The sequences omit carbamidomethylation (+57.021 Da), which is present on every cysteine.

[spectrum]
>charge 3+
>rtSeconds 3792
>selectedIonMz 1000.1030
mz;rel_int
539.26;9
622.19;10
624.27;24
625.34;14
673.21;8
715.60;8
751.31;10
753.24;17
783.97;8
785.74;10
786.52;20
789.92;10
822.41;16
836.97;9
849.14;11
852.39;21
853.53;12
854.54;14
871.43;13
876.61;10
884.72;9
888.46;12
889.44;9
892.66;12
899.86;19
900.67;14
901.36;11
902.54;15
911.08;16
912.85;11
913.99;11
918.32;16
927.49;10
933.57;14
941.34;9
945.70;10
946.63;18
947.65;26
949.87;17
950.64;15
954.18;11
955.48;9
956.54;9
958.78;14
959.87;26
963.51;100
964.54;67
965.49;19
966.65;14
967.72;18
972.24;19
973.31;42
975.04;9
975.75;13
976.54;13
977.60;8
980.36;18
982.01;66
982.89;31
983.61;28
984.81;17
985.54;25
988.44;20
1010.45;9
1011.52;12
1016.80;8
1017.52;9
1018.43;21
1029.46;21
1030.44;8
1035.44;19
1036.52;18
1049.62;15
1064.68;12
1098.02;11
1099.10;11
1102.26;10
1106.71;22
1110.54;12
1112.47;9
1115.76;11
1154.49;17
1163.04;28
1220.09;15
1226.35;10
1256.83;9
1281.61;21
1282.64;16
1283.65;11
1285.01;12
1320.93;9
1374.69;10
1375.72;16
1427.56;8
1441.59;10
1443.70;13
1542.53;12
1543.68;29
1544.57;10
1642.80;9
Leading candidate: EVEAMLLNEPDGEGSNSAGSSATEFDGAGR with an M+1 precursor [90%]
Share of listed intensity explained: 17%
What each peak is:
- y24^2+, 1163.04
- y23^2+, 1106.71
- b12-17, 1281.61
- b9, 1029.46
- y8, 852.39
- b15^2+ or b7, 786.52
- y12, 1154.49
- b12-17 13C, 1282.64
- y22^2+, 1049.62
- y8 13C, 853.53
- y26^2+, 1285.01
- b9-18, 1011.52
- y6, 622.19
- y7, 751.31
- y10, 1010.45
- y27^2+, 1320.93
- b9 13C, 1030.44
- b13, 1427.56
- b6, 673.21

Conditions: Enzyme: trypsin. The spectra were recorded with CID fragmentation. Fragments were measured at unit resolution, so match them within 0.5 m/z.